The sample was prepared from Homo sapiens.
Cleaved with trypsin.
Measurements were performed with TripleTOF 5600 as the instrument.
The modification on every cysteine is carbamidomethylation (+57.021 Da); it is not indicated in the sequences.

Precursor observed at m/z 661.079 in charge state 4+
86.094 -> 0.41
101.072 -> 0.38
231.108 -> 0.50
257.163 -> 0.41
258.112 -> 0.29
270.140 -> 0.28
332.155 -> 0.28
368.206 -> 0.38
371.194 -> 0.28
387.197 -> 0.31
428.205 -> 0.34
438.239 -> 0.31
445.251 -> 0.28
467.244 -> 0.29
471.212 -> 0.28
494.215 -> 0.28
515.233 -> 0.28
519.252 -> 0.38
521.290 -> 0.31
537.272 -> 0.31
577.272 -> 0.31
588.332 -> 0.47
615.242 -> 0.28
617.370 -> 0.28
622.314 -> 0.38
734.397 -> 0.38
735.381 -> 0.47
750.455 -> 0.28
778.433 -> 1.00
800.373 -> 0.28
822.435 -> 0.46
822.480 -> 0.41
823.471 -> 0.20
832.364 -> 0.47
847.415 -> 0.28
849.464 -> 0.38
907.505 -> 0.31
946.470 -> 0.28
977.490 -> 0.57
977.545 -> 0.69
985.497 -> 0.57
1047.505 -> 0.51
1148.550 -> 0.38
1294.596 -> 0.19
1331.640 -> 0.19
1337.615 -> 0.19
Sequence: GATGHLLGAAGAVEAAFTTLACYYQK
Estimated probability: 0.60
Alternative assignments: none close
Assigned peaks:
m/z 438.239: y3
m/z 832.364: y6
m/z 1294.596: y10
m/z 537.272: b6
m/z 778.433: b9
m/z 849.464: b10
m/z 257.163: y2-H2O
m/z 515.233: y8-NH3++
m/z 101.072: a2
m/z 371.194: int(AVEA)
m/z 86.094: immonium L/I